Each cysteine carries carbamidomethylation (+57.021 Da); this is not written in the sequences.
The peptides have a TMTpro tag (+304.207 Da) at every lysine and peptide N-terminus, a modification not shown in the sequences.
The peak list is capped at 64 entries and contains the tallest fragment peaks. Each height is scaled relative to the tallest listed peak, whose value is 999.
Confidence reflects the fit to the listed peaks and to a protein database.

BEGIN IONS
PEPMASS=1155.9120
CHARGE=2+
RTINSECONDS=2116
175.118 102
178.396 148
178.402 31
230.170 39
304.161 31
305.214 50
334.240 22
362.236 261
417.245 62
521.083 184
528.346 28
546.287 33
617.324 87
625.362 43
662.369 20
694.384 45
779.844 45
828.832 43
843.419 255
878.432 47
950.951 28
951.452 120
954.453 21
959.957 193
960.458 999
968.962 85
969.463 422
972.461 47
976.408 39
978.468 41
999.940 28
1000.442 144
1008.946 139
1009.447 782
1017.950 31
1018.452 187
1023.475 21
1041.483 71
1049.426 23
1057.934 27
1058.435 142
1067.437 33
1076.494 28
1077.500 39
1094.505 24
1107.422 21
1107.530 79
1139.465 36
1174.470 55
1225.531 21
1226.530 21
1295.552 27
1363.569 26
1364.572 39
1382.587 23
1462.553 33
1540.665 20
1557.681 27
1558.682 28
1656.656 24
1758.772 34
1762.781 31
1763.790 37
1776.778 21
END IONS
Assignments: 175.12 y1, 304.16 y2, 305.21 tag ion, 334.24 a1, 362.24 b1, 417.25 y3, 528.35 a3, 546.29 y4, 617.32 y5, 625.36 b4-H3PO4, 843.42 y7, 954.45 y8-H2O, 972.46 y8, 1041.48 y9-H3PO4, 1139.47 y9
Peptide call: GPPS(ph)S(ph)S(ph)DS(ph)EPEAELER
Assignment confidence: 0.95
Mods: phosphorylation on S4, phosphorylation on S5, phosphorylation on S6 and phosphorylation on S8; Chemical formula: C76[13C]7H136N20[15N]2O46P4; Precursor error: -0.5 ppm; Intensity explained: 19%; Bonds covered: 9 of 15; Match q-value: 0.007; Organism: Homo sapiens

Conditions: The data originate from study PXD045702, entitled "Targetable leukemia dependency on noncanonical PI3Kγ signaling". Sampled organism(s): Homo sapiens. The enzyme used for digestion was trypsin. Peptides were fragmented with HCD and the spectra were recorded on Orbitrap Fusion Lumos.